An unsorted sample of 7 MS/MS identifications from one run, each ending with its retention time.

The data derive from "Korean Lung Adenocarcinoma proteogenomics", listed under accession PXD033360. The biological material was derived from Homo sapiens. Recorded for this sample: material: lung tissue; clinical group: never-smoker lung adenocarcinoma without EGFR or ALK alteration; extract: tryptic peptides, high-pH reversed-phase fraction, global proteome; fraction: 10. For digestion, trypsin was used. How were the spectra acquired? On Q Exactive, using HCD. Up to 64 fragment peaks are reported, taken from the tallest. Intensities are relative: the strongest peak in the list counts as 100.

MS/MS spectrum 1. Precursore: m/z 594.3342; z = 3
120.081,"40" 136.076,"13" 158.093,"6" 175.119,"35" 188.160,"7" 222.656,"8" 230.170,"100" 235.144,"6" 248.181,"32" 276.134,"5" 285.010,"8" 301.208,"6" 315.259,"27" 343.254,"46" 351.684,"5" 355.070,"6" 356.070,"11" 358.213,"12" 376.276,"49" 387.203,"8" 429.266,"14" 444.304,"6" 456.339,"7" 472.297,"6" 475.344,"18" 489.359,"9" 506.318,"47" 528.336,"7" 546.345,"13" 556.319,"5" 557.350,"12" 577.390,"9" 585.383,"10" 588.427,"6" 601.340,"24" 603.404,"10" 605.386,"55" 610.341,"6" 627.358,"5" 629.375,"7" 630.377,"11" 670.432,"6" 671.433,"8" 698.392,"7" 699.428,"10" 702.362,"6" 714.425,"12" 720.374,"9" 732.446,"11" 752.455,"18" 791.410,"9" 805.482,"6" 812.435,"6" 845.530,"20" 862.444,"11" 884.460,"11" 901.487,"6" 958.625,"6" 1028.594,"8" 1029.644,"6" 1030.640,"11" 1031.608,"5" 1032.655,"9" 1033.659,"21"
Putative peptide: [+229.1629]-IYVFQGEAAEIRR (prob. 99%)
Peak annotations:
120.081,"40"(immonium F) 136.076,"13"(immonium Y) 158.093,"6"(y(1)-NH3) 175.119,"35"(y(1)) 188.160,"7"(unknown) 222.656,"8"(y(3)²⁺) 230.170,"100"(intact tag) 235.144,"6"(unknown) 248.181,"32"(unknown) 276.134,"5"(unknown) 285.010,"8"(unknown) 301.208,"6"(unknown) 315.259,"27"(a(1)) 343.254,"46"(b(1)) 351.684,"5"(unknown) 355.070,"6"(unknown) 356.070,"11"(unknown) 358.213,"12"(y(6)²⁺) 376.276,"49"(unknown) 387.203,"8"(unknown) 429.266,"14"(unknown) 444.304,"6"(y(3)) 456.339,"7"(unknown) 472.297,"6"(unknown) 475.344,"18"(unknown) 489.359,"9"(unknown) 506.318,"47"(b(2)) 528.336,"7"(unknown) 546.345,"13"(unknown) 556.319,"5"(y(4)-NH3) 557.350,"12"(unknown) 577.390,"9"(a(3)) 585.383,"10"(unknown) 588.427,"6"(unknown) 601.340,"24"(unknown) 603.404,"10"(unknown) 605.386,"55"(b(3)) 610.341,"6"(unknown) 627.358,"5"(y(5)-NH3) 629.375,"7"(unknown) 630.377,"11"(unknown) 670.432,"6"(unknown) 671.433,"8"(unknown) 698.392,"7"(y(6)-NH3) 699.428,"10"(unknown) 702.362,"6"(unknown) 714.425,"12"(unknown) 720.374,"9"(unknown) 732.446,"11"(unknown) 752.455,"18"(b(4)) 791.410,"9"(unknown) 805.482,"6"(unknown) 812.435,"6"(unknown) 845.530,"20"(unknown) 862.444,"11"(unknown) 884.460,"11"(y(8)-NH3) 901.487,"6"(y(8)) 958.625,"6"(unknown) 1028.594,"8"(unknown) 1029.644,"6"(unknown) 1030.640,"11"(unknown) 1031.608,"5"(unknown) 1032.655,"9"(unknown) 1033.659,"21"(unknown)
RT: 133.9 min

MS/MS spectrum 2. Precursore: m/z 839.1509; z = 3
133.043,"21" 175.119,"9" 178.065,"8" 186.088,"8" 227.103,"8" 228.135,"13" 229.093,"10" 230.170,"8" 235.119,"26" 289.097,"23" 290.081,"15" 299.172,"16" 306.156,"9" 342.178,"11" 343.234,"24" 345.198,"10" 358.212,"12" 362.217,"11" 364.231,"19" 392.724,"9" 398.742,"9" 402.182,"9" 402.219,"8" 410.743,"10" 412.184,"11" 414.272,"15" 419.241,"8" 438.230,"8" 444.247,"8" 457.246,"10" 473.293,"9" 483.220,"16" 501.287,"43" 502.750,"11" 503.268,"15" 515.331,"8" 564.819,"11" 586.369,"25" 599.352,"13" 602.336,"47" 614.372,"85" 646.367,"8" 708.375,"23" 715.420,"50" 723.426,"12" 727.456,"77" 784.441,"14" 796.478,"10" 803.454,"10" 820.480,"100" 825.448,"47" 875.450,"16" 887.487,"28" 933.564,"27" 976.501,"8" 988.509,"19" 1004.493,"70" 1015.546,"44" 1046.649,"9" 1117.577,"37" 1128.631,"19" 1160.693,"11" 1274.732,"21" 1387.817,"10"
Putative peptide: [+229.1629]-DGVLLC[+57.0215]QLLNNLLPHAINLR (prob. 99%)
Peak annotations:
133.043,"21"(immonium C(cam)) 175.119,"9"(y(1)) 178.065,"8"(unknown) 186.088,"8"(unknown) 227.103,"8"(unknown) 228.135,"13"(internal LN) 229.093,"10"(internal NN) 230.170,"8"(intact tag) 235.119,"26"(internal PH) 289.097,"23"(internal C[+57.0215]Q) 290.081,"15"(unknown) 299.172,"16"(internal AIN) 306.156,"9"(internal PHA) 342.178,"11"(internal LNN) 343.234,"24"(unknown) 345.198,"10"(b(1)) 358.212,"12"(unknown) 362.217,"11"(y(6)²⁺) 364.231,"19"(unknown) 392.724,"9"(unknown) 398.742,"9"(unknown) 402.182,"9"(internal LC[+57.0215]Q) 402.219,"8"(b(2)) 410.743,"10"(y(7)²⁺) 412.184,"11"(unknown) 414.272,"15"(unknown) 419.241,"8"(internal LPHA) 438.230,"8"(unknown) 444.247,"8"(unknown) 457.246,"10"(unknown) 473.293,"9"(a(3)) 483.220,"16"(unknown) 501.287,"43"(b(3)) 502.750,"11"(unknown) 503.268,"15"(unknown) 515.331,"8"(y(4)) 564.819,"11"(unknown) 586.369,"25"(y(5)) 599.352,"13"(unknown) 602.336,"47"(unknown) 614.372,"85"(b(4)) 646.367,"8"(internal PHAINL) 708.375,"23"(unknown) 715.420,"50"(unknown) 723.426,"12"(y(6)) 727.456,"77"(b(5)) 784.441,"14"(unknown) 796.478,"10"(unknown) 803.454,"10"(y(7)-NH3) 820.480,"100"(y(7)) 825.448,"47"(unknown) 875.450,"16"(unknown) 887.487,"28"(b(6)) 933.564,"27"(y(8)) 976.501,"8"(unknown) 988.509,"19"(unknown) 1004.493,"70"(unknown) 1015.546,"44"(b(7)) 1046.649,"9"(y(9)) 1117.577,"37"(unknown) 1128.631,"19"(b(8)) 1160.693,"11"(y(10)) 1274.732,"21"(y(11)) 1387.817,"10"(y(12))
RT: 175.4 min

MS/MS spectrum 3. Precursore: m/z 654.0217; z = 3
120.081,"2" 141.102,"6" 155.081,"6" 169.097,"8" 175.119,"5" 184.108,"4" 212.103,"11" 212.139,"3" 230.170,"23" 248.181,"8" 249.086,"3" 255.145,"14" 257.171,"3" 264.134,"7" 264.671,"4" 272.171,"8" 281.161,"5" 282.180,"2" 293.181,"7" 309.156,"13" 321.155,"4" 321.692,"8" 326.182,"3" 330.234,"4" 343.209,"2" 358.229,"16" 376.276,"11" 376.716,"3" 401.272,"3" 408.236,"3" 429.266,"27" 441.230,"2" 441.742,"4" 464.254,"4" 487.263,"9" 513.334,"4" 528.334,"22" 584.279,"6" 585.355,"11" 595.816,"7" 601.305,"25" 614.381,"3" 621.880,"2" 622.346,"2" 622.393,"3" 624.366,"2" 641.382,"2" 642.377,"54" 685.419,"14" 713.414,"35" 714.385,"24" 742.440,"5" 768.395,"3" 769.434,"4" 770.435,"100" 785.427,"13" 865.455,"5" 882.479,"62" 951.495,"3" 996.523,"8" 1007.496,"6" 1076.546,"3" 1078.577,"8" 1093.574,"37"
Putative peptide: [+229.1629]-QAVGGAGPPNPAINGSAPR (prob. 99%)
Peak annotations:
120.081,"2"(unknown) 141.102,"6"(internal PA-CO) 155.081,"6"(internal GP) 169.097,"8"(internal PA) 175.119,"5"(y(1)) 184.108,"4"(internal PN-CO) 212.103,"11"(internal PN) 212.139,"3"(unknown) 230.170,"23"(intact tag) 248.181,"8"(unknown) 249.086,"3"(unknown) 255.145,"14"(y(2)-NH3) 257.171,"3"(unknown) 264.134,"7"(unknown) 264.671,"4"(unknown) 272.171,"8"(y(2)) 281.161,"5"(unknown) 282.180,"2"(internal PAI) 293.181,"7"(unknown) 309.156,"13"(internal PPN) 321.155,"4"(unknown) 321.692,"8"(unknown) 326.182,"3"(y(3)-NH3) 330.234,"4"(a(1)) 343.209,"2"(y(3)) 358.229,"16"(b(1)) 376.276,"11"(unknown) 376.716,"3"(unknown) 401.272,"3"(a(2)) 408.236,"3"(unknown) 429.266,"27"(b(2)) 441.230,"2"(unknown) 441.742,"4"(y(9)²⁺) 464.254,"4"(unknown) 487.263,"9"(y(5)) 513.334,"4"(unknown) 528.334,"22"(b(3)) 584.279,"6"(y(6)-NH3) 585.355,"11"(b(4)) 595.816,"7"(y(12)²⁺) 601.305,"25"(y(6)) 614.381,"3"(a(5)) 621.880,"2"(unknown) 622.346,"2"(unknown) 622.393,"3"(unknown) 624.366,"2"(b(5)-H2O) 641.382,"2"(unknown) 642.377,"54"(b(5)) 685.419,"14"(a(6)) 713.414,"35"(b(6)) 714.385,"24"(y(7)) 742.440,"5"(a(7)) 768.395,"3"(y(8)-NH3) 769.434,"4"(unknown) 770.435,"100"(b(7)) 785.427,"13"(y(8)) 865.455,"5"(y(9)-NH3) 882.479,"62"(y(9)) 951.495,"3"(unknown) 996.523,"8"(y(10)) 1007.496,"6"(unknown) 1076.546,"3"(y(11)-NH3) 1078.577,"8"(b(10)) 1093.574,"37"(y(11))
RT: 101.9 min

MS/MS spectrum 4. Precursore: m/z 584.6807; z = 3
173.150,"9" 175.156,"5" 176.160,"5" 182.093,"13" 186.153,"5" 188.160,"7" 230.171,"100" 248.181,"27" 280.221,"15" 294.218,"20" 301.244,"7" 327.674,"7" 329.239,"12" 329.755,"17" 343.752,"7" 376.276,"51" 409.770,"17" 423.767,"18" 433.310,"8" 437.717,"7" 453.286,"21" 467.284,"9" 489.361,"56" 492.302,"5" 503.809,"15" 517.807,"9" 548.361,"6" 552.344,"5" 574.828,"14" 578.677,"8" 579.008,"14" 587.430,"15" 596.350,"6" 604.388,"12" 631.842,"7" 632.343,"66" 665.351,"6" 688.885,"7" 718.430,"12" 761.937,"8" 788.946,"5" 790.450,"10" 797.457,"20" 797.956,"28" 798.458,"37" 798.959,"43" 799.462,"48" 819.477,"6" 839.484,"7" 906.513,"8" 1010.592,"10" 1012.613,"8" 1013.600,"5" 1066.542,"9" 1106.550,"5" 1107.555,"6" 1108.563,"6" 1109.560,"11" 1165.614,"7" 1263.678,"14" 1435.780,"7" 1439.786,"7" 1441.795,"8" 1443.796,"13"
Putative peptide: [+229.1629]-K[+229.1629]VC[+57.0215]STNDLK[+229.1629] (prob. 99%)
Peak annotations:
173.150,"9"(unknown) 175.156,"5"(unknown) 176.160,"5"(unknown) 182.093,"13"(unknown) 186.153,"5"(unknown) 188.160,"7"(unknown) 230.171,"100"(intact tag) 248.181,"27"(unknown) 280.221,"15"(unknown) 294.218,"20"(b(1)²⁺) 301.244,"7"(unknown) 327.674,"7"(unknown) 329.239,"12"(unknown) 329.755,"17"(unknown) 343.752,"7"(b(2)²⁺) 376.276,"51"(y(1)) 409.770,"17"(unknown) 423.767,"18"(b(3)²⁺) 433.310,"8"(unknown) 437.717,"7"(unknown) 453.286,"21"(unknown) 467.284,"9"(b(4)²⁺) 489.361,"56"(y(2)) 492.302,"5"(unknown) 503.809,"15"(unknown) 517.807,"9"(b(5)²⁺) 548.361,"6"(unknown) 552.344,"5"(unknown) 574.828,"14"(b(6)²⁺) 578.677,"8"(p-H2O³⁺) 579.008,"14"(p-NH3³⁺) 587.430,"15"(b(1)) 596.350,"6"(unknown) 604.388,"12"(y(3)) 631.842,"7"(unknown) 632.343,"66"(b(7)²⁺) 665.351,"6"(unknown) 688.885,"7"(b(8)²⁺) 718.430,"12"(y(4)) 761.937,"8"(unknown) 788.946,"5"(unknown) 790.450,"10"(unknown) 797.457,"20"(unknown) 797.956,"28"(unknown) 798.458,"37"(unknown) 798.959,"43"(unknown) 799.462,"48"(unknown) 819.477,"6"(y(5)) 839.484,"7"(unknown) 906.513,"8"(y(6)) 1010.592,"10"(unknown) 1012.613,"8"(unknown) 1013.600,"5"(unknown) 1066.542,"9"(y(7)) 1106.550,"5"(unknown) 1107.555,"6"(unknown) 1108.563,"6"(unknown) 1109.560,"11"(unknown) 1165.614,"7"(y(8)) 1263.678,"14"(b(7)) 1435.780,"7"(unknown) 1439.786,"7"(unknown) 1441.795,"8"(unknown) 1443.796,"13"(unknown)
RT: 93.1 min

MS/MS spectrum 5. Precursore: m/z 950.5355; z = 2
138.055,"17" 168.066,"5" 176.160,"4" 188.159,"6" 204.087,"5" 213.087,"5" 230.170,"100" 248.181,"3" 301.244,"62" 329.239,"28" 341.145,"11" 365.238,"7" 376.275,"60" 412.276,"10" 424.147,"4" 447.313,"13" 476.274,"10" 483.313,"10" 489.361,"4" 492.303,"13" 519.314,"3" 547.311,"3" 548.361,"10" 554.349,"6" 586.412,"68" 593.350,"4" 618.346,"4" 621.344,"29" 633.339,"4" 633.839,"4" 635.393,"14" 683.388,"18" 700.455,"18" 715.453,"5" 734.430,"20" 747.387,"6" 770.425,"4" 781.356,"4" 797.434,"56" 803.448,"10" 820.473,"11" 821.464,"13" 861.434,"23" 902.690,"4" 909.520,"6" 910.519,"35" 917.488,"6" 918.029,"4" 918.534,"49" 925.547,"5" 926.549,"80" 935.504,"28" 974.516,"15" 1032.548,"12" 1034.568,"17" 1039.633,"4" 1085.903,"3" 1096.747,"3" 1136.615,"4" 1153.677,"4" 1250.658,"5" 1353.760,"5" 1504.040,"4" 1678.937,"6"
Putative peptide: [+229.1629]-VM[+15.9949]AAENIPENPLK[+229.1629] (prob. 99%)
Peak annotations:
138.055,"17"(unknown) 168.066,"5"(unknown) 176.160,"4"(unknown) 188.159,"6"(unknown) 204.087,"5"(unknown) 213.087,"5"(unknown) 230.170,"100"(intact tag) 248.181,"3"(unknown) 301.244,"62"(a(1)) 329.239,"28"(b(1)) 341.145,"11"(internal PEN) 365.238,"7"(unknown) 376.275,"60"(y(1)) 412.276,"10"(b(2)-CH4SO) 424.147,"4"(unknown) 447.313,"13"(unknown) 476.274,"10"(b(2)) 483.313,"10"(b(3)-CH4SO) 489.361,"4"(y(2)) 492.303,"13"(unknown) 519.314,"3"(a(3)) 547.311,"3"(b(3)) 548.361,"10"(unknown) 554.349,"6"(b(4)-CH4SO) 586.412,"68"(y(3)) 593.350,"4"(unknown) 618.346,"4"(b(4)) 621.344,"29"(unknown) 633.339,"4"(unknown) 633.839,"4"(unknown) 635.393,"14"(unknown) 683.388,"18"(b(5)-CH4SO) 700.455,"18"(y(4)) 715.453,"5"(unknown) 734.430,"20"(unknown) 747.387,"6"(b(5)) 770.425,"4"(unknown) 781.356,"4"(unknown) 797.434,"56"(b(6)-CH4SO) 803.448,"10"(unknown) 820.473,"11"(unknown) 821.464,"13"(unknown) 861.434,"23"(b(6)) 902.690,"4"(unknown) 909.520,"6"(y(6)-NH3) 910.519,"35"(b(7)-CH4SO) 917.488,"6"(unknown) 918.029,"4"(unknown) 918.534,"49"(p-CH4SO²⁺) 925.547,"5"(unknown) 926.549,"80"(y(6)) 935.504,"28"(unknown) 974.516,"15"(b(7)) 1032.548,"12"(unknown) 1034.568,"17"(unknown) 1039.633,"4"(y(7)) 1085.903,"3"(unknown) 1096.747,"3"(unknown) 1136.615,"4"(b(9)-CH4SO) 1153.677,"4"(y(8)) 1250.658,"5"(b(10)-CH4SO) 1353.760,"5"(y(10)) 1504.040,"4"(unknown) 1678.937,"6"(unknown)
RT: 136.4 min

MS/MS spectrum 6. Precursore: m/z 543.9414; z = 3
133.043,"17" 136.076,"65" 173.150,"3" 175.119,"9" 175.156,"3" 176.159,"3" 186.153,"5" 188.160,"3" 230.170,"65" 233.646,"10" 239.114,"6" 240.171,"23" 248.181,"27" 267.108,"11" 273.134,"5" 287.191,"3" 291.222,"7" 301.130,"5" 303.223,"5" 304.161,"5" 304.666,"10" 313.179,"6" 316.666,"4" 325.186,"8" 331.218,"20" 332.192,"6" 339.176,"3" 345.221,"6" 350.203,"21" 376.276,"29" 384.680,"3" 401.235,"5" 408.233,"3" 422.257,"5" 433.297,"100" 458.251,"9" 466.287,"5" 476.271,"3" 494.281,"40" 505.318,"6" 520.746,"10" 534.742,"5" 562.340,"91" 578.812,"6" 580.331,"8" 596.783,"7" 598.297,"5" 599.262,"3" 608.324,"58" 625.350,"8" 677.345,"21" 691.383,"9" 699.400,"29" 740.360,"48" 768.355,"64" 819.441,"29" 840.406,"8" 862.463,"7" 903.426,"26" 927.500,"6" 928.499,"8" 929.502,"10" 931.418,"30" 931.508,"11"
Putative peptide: [+229.1629]-TYNC[+57.0215]YHEGK[+229.1629] (prob. 99%)
Peak annotations:
133.043,"17"(immonium C(cam)) 136.076,"65"(immonium Y) 173.150,"3"(unknown) 175.119,"9"(unknown) 175.156,"3"(unknown) 176.159,"3"(unknown) 186.153,"5"(unknown) 188.160,"3"(unknown) 230.170,"65"(intact tag) 233.646,"10"(unknown) 239.114,"6"(internal HE-CO) 240.171,"23"(unknown) 248.181,"27"(unknown) 267.108,"11"(internal HE) 273.134,"5"(internal YH-CO) 287.191,"3"(unknown) 291.222,"7"(unknown) 301.130,"5"(internal YH) 303.223,"5"(a(1)) 304.161,"5"(unknown) 304.666,"10"(unknown) 313.179,"6"(unknown) 316.666,"4"(unknown) 325.186,"8"(unknown) 331.218,"20"(b(1)) 332.192,"6"(unknown) 339.176,"3"(unknown) 345.221,"6"(unknown) 350.203,"21"(y(4)²⁺) 376.276,"29"(y(1)) 384.680,"3"(unknown) 401.235,"5"(unknown) 408.233,"3"(unknown) 422.257,"5"(unknown) 433.297,"100"(y(2)) 458.251,"9"(unknown) 466.287,"5"(a(2)) 476.271,"3"(b(2)-H2O) 494.281,"40"(b(2)) 505.318,"6"(unknown) 520.746,"10"(unknown) 534.742,"5"(b(6)²⁺) 562.340,"91"(y(3)) 578.812,"6"(unknown) 580.331,"8"(a(3)) 596.783,"7"(unknown) 598.297,"5"(unknown) 599.262,"3"(b(7)²⁺) 608.324,"58"(b(3)) 625.350,"8"(unknown) 677.345,"21"(unknown) 691.383,"9"(unknown) 699.400,"29"(y(4)) 740.360,"48"(a(4)) 768.355,"64"(b(4)) 819.441,"29"(unknown) 840.406,"8"(unknown) 862.463,"7"(y(5)) 903.426,"26"(a(5)) 927.500,"6"(unknown) 928.499,"8"(unknown) 929.502,"10"(unknown) 931.418,"30"(b(5)) 931.508,"11"(unknown)
RT: 81.5 min

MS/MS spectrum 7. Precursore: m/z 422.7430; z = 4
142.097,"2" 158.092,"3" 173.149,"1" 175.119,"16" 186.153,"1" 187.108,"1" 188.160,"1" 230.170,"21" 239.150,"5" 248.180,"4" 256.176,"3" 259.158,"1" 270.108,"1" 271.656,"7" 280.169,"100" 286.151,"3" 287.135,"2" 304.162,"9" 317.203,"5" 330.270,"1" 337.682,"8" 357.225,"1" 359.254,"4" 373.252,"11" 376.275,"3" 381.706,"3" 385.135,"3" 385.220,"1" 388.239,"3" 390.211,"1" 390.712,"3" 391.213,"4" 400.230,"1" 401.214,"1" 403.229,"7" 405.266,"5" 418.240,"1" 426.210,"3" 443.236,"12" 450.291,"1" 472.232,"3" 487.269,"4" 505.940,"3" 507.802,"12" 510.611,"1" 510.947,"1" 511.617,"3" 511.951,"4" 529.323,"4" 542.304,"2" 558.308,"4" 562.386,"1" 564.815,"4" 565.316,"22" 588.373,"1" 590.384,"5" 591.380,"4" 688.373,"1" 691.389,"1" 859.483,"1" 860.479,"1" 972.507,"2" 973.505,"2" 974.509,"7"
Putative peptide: [+229.1629]-SAK[+229.1629]PGDDVRER (prob. 99%)
Peak annotations:
142.097,"2"(unknown) 158.092,"3"(y(1)-NH3) 173.149,"1"(unknown) 175.119,"16"(y(1)) 186.153,"1"(unknown) 187.108,"1"(unknown) 188.160,"1"(unknown) 230.170,"21"(intact tag) 239.150,"5"(unknown) 248.180,"4"(unknown) 256.176,"3"(internal VR) 259.158,"1"(unknown) 270.108,"1"(internal PGD) 271.656,"7"(y(4)-NH3²⁺) 280.169,"100"(y(4)²⁺) 286.151,"3"(y(2)-H2O) 287.135,"2"(y(2)-NH3) 304.162,"9"(y(2)) 317.203,"5"(b(1)) 330.270,"1"(unknown) 337.682,"8"(y(5)²⁺) 357.225,"1"(unknown) 359.254,"4"(unknown) 373.252,"11"(b(3)²⁺) 376.275,"3"(unknown) 381.706,"3"(unknown) 385.135,"3"(internal PGDD) 385.220,"1"(internal VRE) 388.239,"3"(b(2)) 390.211,"1"(unknown) 390.712,"3"(unknown) 391.213,"4"(unknown) 400.230,"1"(unknown) 401.214,"1"(unknown) 403.229,"7"(unknown) 405.266,"5"(unknown) 418.240,"1"(p-H2O⁴⁺) 426.210,"3"(unknown) 443.236,"12"(y(3)-NH3) 450.291,"1"(b(5)²⁺) 472.232,"3"(y(8)²⁺) 487.269,"4"(unknown) 505.940,"3"(unknown) 507.802,"12"(b(6)²⁺) 510.611,"1"(unknown) 510.947,"1"(unknown) 511.617,"3"(unknown) 511.951,"4"(unknown) 529.323,"4"(unknown) 542.304,"2"(y(4)-NH3) 558.308,"4"(unknown) 562.386,"1"(unknown) 564.815,"4"(unknown) 565.316,"22"(b(7)²⁺) 588.373,"1"(unknown) 590.384,"5"(unknown) 591.380,"4"(unknown) 688.373,"1"(unknown) 691.389,"1"(unknown) 859.483,"1"(unknown) 860.479,"1"(unknown) 972.507,"2"(unknown) 973.505,"2"(unknown) 974.509,"7"(unknown)
RT: 67.6 min